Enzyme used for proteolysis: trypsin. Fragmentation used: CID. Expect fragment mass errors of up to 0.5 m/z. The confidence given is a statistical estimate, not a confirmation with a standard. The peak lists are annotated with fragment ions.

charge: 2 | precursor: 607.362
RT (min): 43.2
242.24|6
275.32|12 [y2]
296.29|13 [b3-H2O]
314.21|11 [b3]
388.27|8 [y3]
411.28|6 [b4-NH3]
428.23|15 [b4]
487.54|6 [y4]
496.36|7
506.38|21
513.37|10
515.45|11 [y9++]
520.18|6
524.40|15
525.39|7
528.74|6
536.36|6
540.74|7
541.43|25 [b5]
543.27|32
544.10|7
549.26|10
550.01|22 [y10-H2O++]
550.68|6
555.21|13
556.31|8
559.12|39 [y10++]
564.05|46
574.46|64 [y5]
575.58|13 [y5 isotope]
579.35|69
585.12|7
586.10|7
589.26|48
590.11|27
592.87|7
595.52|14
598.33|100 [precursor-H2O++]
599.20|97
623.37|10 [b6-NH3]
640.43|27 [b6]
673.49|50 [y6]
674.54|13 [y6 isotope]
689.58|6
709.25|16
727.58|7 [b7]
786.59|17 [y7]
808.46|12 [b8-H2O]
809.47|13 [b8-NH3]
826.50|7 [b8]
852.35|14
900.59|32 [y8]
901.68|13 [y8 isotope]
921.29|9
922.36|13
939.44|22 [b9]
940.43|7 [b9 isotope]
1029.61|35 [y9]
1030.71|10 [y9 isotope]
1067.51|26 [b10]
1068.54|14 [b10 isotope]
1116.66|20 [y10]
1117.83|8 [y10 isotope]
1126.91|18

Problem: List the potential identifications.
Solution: PSENLVSVLKK, very strong, 99%

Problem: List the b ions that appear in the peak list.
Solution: b3, b4, b5, b6, b7, b8, b9 and b10.

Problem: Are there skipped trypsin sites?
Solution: 1 in total, after K10.

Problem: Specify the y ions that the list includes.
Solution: y2, y3, y4, y5, y6, y7, y8, y9 and y10.